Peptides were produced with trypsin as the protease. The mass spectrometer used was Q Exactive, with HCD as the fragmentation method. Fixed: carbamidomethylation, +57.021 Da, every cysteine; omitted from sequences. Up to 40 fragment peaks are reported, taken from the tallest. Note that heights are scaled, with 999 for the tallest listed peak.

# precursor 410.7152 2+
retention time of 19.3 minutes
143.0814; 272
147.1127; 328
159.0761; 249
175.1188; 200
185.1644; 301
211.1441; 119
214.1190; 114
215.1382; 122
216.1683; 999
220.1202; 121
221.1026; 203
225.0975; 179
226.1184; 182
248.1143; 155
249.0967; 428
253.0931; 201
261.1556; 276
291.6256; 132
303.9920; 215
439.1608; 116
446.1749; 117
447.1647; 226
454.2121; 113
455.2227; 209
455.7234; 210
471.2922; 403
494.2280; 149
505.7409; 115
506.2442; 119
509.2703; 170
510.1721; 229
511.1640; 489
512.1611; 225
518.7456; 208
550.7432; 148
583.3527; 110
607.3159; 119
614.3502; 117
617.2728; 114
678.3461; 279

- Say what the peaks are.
  143.0814 is b2 | 147.1127 is y1 | 214.1190 is b3 | 494.2280 is y4 | 509.2703 is b6-H2O | 607.3159 is y5 | 614.3502 is y6-CH4SO | 678.3461 is y6

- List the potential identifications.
  AAALEAM(ox)K
Chance of being right: 99%
Alternative assignments: nothing close

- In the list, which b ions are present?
  b2 and b3.